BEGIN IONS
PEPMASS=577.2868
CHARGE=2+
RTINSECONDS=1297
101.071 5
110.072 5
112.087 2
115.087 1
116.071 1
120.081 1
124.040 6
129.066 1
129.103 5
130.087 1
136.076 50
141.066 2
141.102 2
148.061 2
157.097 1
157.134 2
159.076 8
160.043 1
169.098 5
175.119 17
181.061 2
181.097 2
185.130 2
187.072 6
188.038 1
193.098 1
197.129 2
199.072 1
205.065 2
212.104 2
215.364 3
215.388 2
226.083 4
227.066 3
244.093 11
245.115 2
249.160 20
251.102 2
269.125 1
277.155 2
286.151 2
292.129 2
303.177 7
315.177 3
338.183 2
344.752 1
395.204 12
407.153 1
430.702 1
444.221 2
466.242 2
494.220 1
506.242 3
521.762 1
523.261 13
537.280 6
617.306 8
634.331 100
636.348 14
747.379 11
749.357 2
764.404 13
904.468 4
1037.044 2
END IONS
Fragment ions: 175.119 -> y1 +R, 303.177 -> y2 +Q, 466.242 -> y3 +Y, 537.280 -> y4 +A, 634.331 -> y5 +P, 749.357 -> y6 +D, 277.155 -> b2 +LY, 286.151 -> y2-NH3, 617.306 -> y5-NH3, 430.702 -> y7-NH3++, 249.160 -> a2, 141.102 -> int(PA-CO), 169.098 -> int(PA), 244.093 -> int(QD), 292.129 -> int(YQ), 407.153 -> int(YQD), 101.071 -> imm Q, 112.087 -> imm R-NH3, 136.076 -> imm Y
Shortlist:
1. LYQDPAYQR - 99%
Mods: none; Elemental formula: C52H76N14O16; Calculated monoisotopic mass: 1152.5564 Da; Precursor error: +2.3 ppm; Cleavages seen: 7 of 8; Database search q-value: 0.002; Neutral mass: 1152.559 Da; Peptide ends: one end was not made by the enzyme

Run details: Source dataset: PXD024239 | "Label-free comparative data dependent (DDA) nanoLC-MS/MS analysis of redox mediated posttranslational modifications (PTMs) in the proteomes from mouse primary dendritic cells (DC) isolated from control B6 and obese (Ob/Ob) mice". Sampled organism(s): Mus musculus. Splenic dendritic cells (Flt3-L expanded) lysed; reduced (TCEP), alkylated (iodoacetamide), digested with Lys-C, trypsin and Glu-C; C18 desalted. Easy nLC 1000, 120 min gradient, Q Exactive HF positive DDA top15 HCD; technical duplicates. For digestion, trypsin was used. Acquisition was done on Q Exactive HF.